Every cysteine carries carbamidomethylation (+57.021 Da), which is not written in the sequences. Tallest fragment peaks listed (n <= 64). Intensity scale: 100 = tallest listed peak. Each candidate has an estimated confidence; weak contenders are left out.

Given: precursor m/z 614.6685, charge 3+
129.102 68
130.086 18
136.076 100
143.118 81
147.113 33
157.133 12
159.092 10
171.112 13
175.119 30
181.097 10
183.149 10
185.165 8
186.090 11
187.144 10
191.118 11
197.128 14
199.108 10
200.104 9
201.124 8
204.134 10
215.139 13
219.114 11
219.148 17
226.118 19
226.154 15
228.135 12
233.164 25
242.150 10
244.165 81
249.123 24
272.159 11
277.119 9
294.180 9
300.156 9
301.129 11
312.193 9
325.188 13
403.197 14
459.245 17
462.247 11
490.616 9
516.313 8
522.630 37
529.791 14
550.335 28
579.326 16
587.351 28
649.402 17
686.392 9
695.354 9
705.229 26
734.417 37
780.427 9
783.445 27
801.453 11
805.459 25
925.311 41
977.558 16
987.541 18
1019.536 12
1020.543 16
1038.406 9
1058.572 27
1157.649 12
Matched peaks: 136.076 imm. Y, 522.630 y15^3, 175.119 y1, 550.335 y4, 1058.572 y10, 783.445 y15^2, 249.123 a2, 987.541 y9, 649.402 y5, 579.326 y11^2, 529.791 y10^2, 228.135 VAG internal, 1157.649 y11, 186.090 AGG internal, 312.193 PTL internal, 294.180 PTL-H2O internal, 277.119 b2, 686.392 y13^2
Peptide: FEPPTLVAGGSHVVIYR
Assignment confidence: near certain
Modifications: none | Chemical formula: C86H132N22O23 | Calculated monoisotopic mass: 1840.9836 Da | Share of listed intensity explained: 32% | Bond coverage: 8 of 16 | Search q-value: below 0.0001 | Protein match: Uncharacterized protein (PTTT1_LOCUS51702, A0A8J9SI80) | Protein positions: 184-200 | Protein's organism: Phaeodactylum tricornutum | Precursor neutral mass: 1840.984 Da
Looks chimeric with: HYDECYGLAFAQQLK (3+), giving 147.113 y1, 301.129 b2, 516.313 y4, 587.351 y5, 705.229 b5, 734.417 y6, 805.459 y7, 925.311 b7, 1038.406 b8

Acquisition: Sample from Phaeodactylum tricornutum. Sample details: material: cells. Digestion enzyme: trypsin. Instrument | Q Exactive Plus.